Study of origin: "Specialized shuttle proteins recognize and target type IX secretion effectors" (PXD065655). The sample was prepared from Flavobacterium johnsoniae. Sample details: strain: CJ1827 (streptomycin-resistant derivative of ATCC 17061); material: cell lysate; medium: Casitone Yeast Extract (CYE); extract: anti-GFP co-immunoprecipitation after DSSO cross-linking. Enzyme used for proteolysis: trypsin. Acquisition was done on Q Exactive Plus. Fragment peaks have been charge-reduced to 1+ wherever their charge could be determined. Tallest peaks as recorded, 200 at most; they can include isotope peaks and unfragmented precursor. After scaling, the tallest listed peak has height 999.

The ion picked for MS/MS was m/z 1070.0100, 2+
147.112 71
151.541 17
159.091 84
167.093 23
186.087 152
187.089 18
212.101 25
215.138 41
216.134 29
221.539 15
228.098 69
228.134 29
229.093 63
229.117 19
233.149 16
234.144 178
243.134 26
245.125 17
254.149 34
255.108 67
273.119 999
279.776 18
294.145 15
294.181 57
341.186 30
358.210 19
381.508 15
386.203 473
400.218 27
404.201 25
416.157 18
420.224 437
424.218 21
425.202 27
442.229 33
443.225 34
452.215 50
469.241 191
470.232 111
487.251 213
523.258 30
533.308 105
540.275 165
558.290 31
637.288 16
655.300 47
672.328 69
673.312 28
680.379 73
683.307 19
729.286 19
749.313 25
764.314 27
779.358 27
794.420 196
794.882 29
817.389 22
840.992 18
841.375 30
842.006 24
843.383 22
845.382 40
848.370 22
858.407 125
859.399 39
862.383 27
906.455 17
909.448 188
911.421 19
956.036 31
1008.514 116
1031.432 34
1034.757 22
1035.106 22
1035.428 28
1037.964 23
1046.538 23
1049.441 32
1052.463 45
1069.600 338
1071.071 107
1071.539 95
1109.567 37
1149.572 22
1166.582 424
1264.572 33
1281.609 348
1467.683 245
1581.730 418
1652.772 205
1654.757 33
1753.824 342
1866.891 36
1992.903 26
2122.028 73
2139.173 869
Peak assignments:
| m/z | ion |
|---|---|
| 147.112 | y1 +K |
| 234.144 | y2 +S |
| 420.224 | y3 +W |
| 533.308 | y4 +I |
| 680.379 | y5 +F |
| 794.420 | y6 +N |
| 909.448 | y7 +D |
| 1008.514 | y8 +V |
| 1109.567 | y9 +T |
| 1166.582 | y10 +G |
| 1281.609 | y11 +D |
| 1467.683 | y12 +W |
| 1581.730 | y13 +N |
| 1652.772 | y14 +A |
| 1753.824 | y15 +T |
| 1866.891 | y16 +L |
| 273.119 | b2 +[Carbamidomethyl]-TN |
| 386.203 | b3 +L |
| 487.251 | b4 +T |
| 558.290 | b5 +A |
| 672.328 | b6 +N |
| 858.407 | b7 +W |
| 1992.903 | b17 |
| 216.134 | y2-H2O |
| 1264.572 | y11-NH3 |
| 255.108 | b2-H2O |
| 469.241 | b4-H2O |
| 540.275 | b5-H2O |
| 655.300 | b6-NH3 |
| 841.375 | b7-NH3 |
| 245.125 | a2 |
| 358.210 | a3 |
| 186.087 | internal AN |
| 215.138 | internal LT |
| 228.134 | internal NL |
| 400.218 | internal NLTA |
| 416.157 | internal NWD |
| 159.091 | immonium W |
| 187.089 | internal AN+i |
Top hit: [Carbamidomethyl]-TNLTANWDGTVDNFIWSK
P(correct): 65%